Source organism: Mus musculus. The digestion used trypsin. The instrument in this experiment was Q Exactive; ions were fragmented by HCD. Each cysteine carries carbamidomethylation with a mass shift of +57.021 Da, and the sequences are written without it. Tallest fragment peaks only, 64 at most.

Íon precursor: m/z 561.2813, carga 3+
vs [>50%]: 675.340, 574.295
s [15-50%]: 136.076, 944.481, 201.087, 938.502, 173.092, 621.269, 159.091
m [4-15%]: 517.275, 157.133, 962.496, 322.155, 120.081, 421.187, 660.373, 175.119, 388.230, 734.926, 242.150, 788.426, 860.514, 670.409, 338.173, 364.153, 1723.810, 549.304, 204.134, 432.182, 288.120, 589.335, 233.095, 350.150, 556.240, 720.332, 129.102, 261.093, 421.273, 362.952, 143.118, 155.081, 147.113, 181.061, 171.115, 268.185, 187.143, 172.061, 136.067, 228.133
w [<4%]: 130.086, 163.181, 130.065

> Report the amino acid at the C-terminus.
Arginine, i.e. R.

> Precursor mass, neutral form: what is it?
1680.822 Da, where the mass equals 3 times (m/z − 1.00728).

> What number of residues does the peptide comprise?
15 amino acid residues.

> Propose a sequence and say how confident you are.
AEYWAVSSLTGENVR
Probability correct: 0.99

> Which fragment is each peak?
136.076 is imm. Y, 143.118 is int. AV-CO, 159.091 is imm. W, 171.115 is int. AV, 173.092 is a2, 175.119 is y1, 201.087 is b2, 288.120 is int. TGE, 322.155 is int. YW-CO, 338.173 is y6++, 350.150 is int. YW, 364.153 is b3, 388.230 is y3, 421.187 is int. YWA, 517.275 is y4, 574.295 is y5, 621.269 is b5, 675.340 is y6, 720.332 is b6, 788.426 is y7, 944.481 is y9-H2O, 962.496 is y9